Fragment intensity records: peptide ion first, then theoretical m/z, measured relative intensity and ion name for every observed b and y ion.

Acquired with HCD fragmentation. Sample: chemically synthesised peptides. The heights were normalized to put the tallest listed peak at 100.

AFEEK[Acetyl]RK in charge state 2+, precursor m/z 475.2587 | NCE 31
147.113=53 y_1,
219.113=17 b_2,
301.685=12 y_4^2,
348.155=17 b_3,
439.740=3 y_6^2,
473.319=43 y_3,
602.362=100 y_4,
731.405=5 y_5,
803.405=26 b_6

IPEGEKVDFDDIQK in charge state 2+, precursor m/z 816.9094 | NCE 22
147.113=7 y_1,
211.144=5 b_2,
275.171=14 y_2,
340.187=10 b_3,
388.255=23 y_3,
503.282=20 y_4,
526.251=8 b_5,
618.309=6 y_5,
623.285=4 b_11^2,
647.320=10 y_11^2,
654.346=9 b_6,
679.827=7 b_12^2,
711.841=18 y_12^2,
743.857=23 b_13^2,
753.414=11 b_7,
760.367=100 y_13^2,
765.378=22 y_6,
868.441=14 b_8,
880.405=12 y_7,
979.473=15 y_8,
1107.568=5 y_9,
1130.536=15 b_10,
1245.563=21 b_11,
1358.647=18 b_12,
1486.706=8 b_13

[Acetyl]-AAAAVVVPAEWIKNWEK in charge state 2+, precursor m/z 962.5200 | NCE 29
147.113=2 y_1,
185.092=8 b_2,
256.129=34 b_3,
276.155=3 y_2,
327.166=88 b_4,
426.235=100 b_5,
462.235=2 y_3,
525.303=75 b_6,
576.278=6 y_4,
624.372=14 b_7,
650.838=10 y_10^2,
700.372=6 y_11^2,
704.373=8 y_5,
749.906=4 y_12^2,
799.440=4 y_13^2,
817.457=3 y_6,
834.959=3 y_14^2,
870.478=2 y_15^2,
905.996=1 y_16^2,
1003.536=4 y_7,
1132.579=2 y_8,
1203.616=2 y_9,
1300.668=65 y_10,
1399.737=20 y_11,
1498.805=16 y_12,
1597.874=4 y_13,
1668.911=1 y_14

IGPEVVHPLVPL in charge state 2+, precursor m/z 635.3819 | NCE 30
171.113=2 b_2,
229.155=100 y_2,
328.223=3 y_3,
471.774=2 b_9^2,
496.277=1 b_5,
521.308=2 b_10^2,
538.360=2 y_5,
550.329=4 y_10^2,
732.404=12 b_7,
774.487=2 y_7,
829.457=2 b_8,
873.556=2 y_8,
942.541=7 b_9,
1002.598=1 y_9,
1041.609=34 b_10,
1099.651=1 y_10,
1156.672=4 y_11

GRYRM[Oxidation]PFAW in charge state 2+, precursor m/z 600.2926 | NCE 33
205.097=100 y_1,
214.130=12 b_2,
267.151=12 b_4^2,
276.134=62 y_2,
340.668=12 b_5^2,
462.729=6 b_7^2,
498.248=12 b_8^2,
520.255=12 y_4,
533.294=19 b_4,
986.455=12 y_7

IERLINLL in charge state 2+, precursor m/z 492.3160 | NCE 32
132.102=21 y_1,
243.134=4 b_2,
245.186=18 y_2,
370.227=7 b_6^2,
399.235=11 b_3,
426.769=2 b_7^2,
512.319=12 b_4,
625.403=24 b_5,
739.446=100 b_6,
852.530=22 b_7,
870.541=9 y_7

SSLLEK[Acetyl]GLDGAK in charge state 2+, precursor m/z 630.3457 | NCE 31
147.113=6 y_1,
175.071=12 b_2,
218.150=2 y_2,
275.171=23 y_3,
288.155=36 b_3,
365.708=2 y_7^2,
390.198=15 y_4,
401.239=9 b_4,
430.230=3 y_8^2,
486.772=19 y_9^2,
503.282=6 y_5,
530.282=3 b_5,
543.314=8 y_10^2,
560.304=62 y_6,
730.409=62 y_7,
859.452=100 y_8,
972.536=73 y_9,
1085.620=13 y_10